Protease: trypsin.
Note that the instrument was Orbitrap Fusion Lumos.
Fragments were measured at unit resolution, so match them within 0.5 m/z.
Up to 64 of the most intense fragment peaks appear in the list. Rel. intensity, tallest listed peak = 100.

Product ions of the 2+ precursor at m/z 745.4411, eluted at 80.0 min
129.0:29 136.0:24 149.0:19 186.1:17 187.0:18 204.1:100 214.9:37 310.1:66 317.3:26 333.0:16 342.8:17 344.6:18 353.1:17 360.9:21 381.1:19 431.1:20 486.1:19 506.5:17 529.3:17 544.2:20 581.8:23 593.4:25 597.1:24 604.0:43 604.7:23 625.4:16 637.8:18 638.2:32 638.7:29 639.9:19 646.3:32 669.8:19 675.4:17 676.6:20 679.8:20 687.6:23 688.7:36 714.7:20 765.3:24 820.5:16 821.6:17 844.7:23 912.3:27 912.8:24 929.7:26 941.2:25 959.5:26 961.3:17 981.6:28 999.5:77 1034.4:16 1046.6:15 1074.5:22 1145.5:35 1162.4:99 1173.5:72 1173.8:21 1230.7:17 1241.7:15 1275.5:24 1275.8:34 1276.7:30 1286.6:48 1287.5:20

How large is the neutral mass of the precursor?
By the relation M = (m/z − 1.00728) × 2, M is 1488.868 Da.

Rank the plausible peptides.
ITIYSSRPGVVIGK
Match confidence: secure, 99%

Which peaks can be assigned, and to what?
ion	m/z
y2	204.1
y11	1162.4
y10	999.5
b11	1173.5
b3-H2O	310.1
b12	1286.6
b2	214.9
y13++	688.7
y12	1275.8
y12++	638.2
y12 isotope	1276.7
y1-H2O	129.0
y9	912.3
y3	317.3
immonium Y	136.0
y11++	581.8
b10	1074.5
b12 isotope	1287.5
a2 or y2-NH3	187.0
y2-H2O	186.1

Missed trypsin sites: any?
Zero missed sites.